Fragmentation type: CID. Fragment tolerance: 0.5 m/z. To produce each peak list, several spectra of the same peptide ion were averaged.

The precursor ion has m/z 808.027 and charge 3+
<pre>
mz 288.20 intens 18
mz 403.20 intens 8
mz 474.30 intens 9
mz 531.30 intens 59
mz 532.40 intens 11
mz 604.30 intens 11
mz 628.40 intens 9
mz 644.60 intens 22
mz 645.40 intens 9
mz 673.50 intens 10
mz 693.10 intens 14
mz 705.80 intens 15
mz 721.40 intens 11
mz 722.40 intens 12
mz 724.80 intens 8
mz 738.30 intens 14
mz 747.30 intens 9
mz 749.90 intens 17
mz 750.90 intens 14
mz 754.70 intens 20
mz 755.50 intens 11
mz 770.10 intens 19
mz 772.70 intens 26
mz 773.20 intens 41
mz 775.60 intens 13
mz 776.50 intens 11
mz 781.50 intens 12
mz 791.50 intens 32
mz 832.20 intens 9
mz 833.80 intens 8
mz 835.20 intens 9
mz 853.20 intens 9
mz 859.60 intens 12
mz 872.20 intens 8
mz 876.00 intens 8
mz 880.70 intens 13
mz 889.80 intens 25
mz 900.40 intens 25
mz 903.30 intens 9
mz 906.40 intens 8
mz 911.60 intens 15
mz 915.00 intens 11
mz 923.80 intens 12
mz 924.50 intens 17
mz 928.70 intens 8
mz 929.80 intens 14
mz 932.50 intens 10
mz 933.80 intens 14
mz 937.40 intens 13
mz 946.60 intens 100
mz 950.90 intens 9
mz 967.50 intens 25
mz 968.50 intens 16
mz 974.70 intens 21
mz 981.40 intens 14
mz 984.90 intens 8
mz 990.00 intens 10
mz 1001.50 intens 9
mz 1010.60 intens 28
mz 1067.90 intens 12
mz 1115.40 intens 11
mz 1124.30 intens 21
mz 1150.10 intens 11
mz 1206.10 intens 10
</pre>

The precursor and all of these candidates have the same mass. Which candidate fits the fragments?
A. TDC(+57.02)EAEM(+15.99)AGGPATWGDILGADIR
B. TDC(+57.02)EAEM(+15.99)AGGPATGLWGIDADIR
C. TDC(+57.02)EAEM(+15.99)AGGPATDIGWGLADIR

(A)
b and y ions with a match: 17 for A, 14 for B and 14 for C.

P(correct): 0.99
Peak labels: y2 at 288.20; y3 at 403.20; y4 at 474.30; y5 at 531.30; y5 iso1 at 532.40; y12^2 or y6 at 644.60; y13^2 at 693.10; y14^2 at 721.40; b14^2 at 747.30; y15^2 at 749.90; b7 at 853.20; b8-H2O at 906.40; y9-H2O at 911.60; y18^2 at 923.80; b8 at 924.50; b18^2 at 946.60; b9 at 981.40; b20^2 at 1010.60